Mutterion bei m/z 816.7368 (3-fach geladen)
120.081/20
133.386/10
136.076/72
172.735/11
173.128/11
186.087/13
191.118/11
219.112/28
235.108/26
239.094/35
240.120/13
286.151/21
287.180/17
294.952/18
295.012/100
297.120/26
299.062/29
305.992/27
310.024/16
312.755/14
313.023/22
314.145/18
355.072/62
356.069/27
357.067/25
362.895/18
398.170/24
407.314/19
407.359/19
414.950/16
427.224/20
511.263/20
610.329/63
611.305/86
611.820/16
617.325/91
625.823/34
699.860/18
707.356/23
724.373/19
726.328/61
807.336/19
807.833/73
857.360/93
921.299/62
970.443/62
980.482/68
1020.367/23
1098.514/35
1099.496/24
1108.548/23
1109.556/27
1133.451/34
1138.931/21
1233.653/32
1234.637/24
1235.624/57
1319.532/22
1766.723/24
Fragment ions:
mz,ion
611.305,y5
726.328,y6
857.360,y7
970.443,y8
1098.514,y9
286.151,b2
511.263,b4
610.329,b5
724.373,b6
980.482,b8
1108.548,b9
707.356,b6-NH3
120.081,imm F
1109.556,b9 iso1
First choice: REPQVNQQQLQQLMDMGFTR selected as M+1
P(correct): 0.90
Modifications: none
Calculated monoisotopic mass: 2446.1845 Da
Species: Homo sapiens
Neutral mass: 2447.189 Da (M+1 peak)
Residues the ladder does not order: R1-E2, P3-Q4, L10-Q11, M16-R20

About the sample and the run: Origin (species): Homo sapiens. Proteins were digested with trypsin. Acquired with HCD fragmentation.